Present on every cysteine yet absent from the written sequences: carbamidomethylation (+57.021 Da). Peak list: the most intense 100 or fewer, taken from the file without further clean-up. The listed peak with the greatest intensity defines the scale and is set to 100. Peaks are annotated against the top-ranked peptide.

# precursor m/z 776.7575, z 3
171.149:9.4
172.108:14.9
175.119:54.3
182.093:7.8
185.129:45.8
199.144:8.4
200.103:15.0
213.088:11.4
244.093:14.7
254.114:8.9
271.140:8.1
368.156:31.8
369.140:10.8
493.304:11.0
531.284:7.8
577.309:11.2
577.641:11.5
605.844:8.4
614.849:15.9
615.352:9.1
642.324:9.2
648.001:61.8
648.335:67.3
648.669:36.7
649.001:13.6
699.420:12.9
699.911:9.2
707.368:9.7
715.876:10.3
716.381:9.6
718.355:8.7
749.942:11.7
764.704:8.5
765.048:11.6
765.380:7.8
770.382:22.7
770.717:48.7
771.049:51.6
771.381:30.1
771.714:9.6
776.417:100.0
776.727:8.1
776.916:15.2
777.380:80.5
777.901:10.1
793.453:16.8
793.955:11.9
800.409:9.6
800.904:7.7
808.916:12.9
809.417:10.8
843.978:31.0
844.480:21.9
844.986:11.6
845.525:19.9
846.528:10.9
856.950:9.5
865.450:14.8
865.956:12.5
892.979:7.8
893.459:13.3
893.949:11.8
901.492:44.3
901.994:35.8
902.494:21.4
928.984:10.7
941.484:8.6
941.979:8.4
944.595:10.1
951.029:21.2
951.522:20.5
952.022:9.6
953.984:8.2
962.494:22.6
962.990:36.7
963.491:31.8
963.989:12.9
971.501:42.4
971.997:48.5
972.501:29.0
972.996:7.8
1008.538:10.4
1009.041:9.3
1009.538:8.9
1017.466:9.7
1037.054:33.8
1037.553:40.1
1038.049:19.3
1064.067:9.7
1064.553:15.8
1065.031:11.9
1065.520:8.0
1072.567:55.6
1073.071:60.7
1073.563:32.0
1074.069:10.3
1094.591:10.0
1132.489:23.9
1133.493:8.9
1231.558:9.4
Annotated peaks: y21^2 13C 1073.071, y21^2 1072.567, y1 175.119, b2 185.129, y17^2 901.492, y20^2 13C 1037.553, y17^2 13C 901.994, y20^2 1037.054, y21^2 13C2 1073.563, y16^2 843.978, y16^2 13C 844.480, y17^2 13C2 902.494, y18^2 951.029, y18^2 13C 951.522, y7 845.525, y20^2 13C2 1038.049, y15^2 793.453, internal-AGD 244.093, y13^2 699.420, y15^2 13C 793.955, y14^2 749.942, y16^2 13C2 844.986, y7 13C 846.528, y19^2 1008.538, y21^2 13C3 1074.069, y8 944.595, y21-NH3^2 1064.067, y18^2 13C2 952.022, y19^2 13C 1009.041, y19^2 13C2 1009.538, y17-NH3^2 892.979
Plausible peptides:
  ALAGDVDTSTGPGNKVSITLQKR, probability 0.99
Mods: none; Theoretical neutral mass: 2327.2445 Da; Matched intensity: 36%; Bonds covered: 12 of 22; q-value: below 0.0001; Source protein: Anti-sigma factor (Partial match) (rshA, Q0RD57); Protein positions: 123-145; Species: Frankia alni; Residues whose order the peaks leave open: A1-L2, G11-K15, S17-K22

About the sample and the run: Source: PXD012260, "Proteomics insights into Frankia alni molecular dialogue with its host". Derived from Frankia alni ACN14a. Sample conditions: strain: ACN14a. The digestion used trypsin. Spectrometer: Q Exactive.